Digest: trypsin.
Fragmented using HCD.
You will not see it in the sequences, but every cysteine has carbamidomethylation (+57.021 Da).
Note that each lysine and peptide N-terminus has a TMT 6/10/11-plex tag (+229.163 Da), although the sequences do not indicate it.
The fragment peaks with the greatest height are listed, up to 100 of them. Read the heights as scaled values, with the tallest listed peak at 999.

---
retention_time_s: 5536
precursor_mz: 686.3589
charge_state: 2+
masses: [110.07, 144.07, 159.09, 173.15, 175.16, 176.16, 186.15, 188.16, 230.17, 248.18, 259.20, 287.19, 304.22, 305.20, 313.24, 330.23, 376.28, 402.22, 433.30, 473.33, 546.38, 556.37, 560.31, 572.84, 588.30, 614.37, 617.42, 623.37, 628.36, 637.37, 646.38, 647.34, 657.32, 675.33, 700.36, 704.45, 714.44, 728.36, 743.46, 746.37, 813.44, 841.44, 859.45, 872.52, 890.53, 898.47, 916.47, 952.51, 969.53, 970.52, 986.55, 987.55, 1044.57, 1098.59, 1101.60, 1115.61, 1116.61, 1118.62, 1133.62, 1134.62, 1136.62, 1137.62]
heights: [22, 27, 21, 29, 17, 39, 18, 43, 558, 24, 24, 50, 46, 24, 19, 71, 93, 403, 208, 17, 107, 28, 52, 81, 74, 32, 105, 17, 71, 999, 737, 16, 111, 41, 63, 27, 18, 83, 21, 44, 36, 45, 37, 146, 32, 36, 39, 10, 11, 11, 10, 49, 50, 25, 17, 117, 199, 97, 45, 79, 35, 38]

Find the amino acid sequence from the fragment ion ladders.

The precursor is at m/z 686.3589, its charge is 2+, and its neutral mass is 1370.703 Da.

y series, C-terminal residue first, counted from water plus a proton (19.018):
y1 376.28: +357.26 = K(+229.16)
y2 433.30: +57.02 = G
y3 546.38: +113.08 = L/I
y4 617.42: +71.04 = A
MH+ minus the last y ion: 754.29 = unidentified residues

b series, N-terminal end first, starting from the mass of a proton (1.007):
b1 287.19: +286.18 = G with the terminal +229.16
b2 402.22: +115.03 = D
b3 588.30: +186.08 = W

b 588.30 plus y 617.42 differs from the neutral mass plus two protons by 167.00 = S(+79.97)

So the match is GDWS(ph)ALGK, and its mass works out to 1370.700 Da. The mass differences alone cannot distinguish L from I.

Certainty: confident, 99%
Marked peaks: 159.09 is Imm-W, 230.17 is intact tag, 259.20 is a1+, 287.19 is b1+, 376.28 is y1+, 402.22 is b2+, 433.30 is y2+, 546.38 is y3+, 560.31 is a3+, 588.30 is b3+, 617.42 is y4+, 637.37 is parent-H3PO4++, 657.32 is b4-H3PO4+, 728.36 is b5-H3PO4+, 841.44 is b6-H3PO4+, 872.52 is y6-H3PO4+, 898.47 is b7-H3PO4+, 987.55 is y7-H3PO4+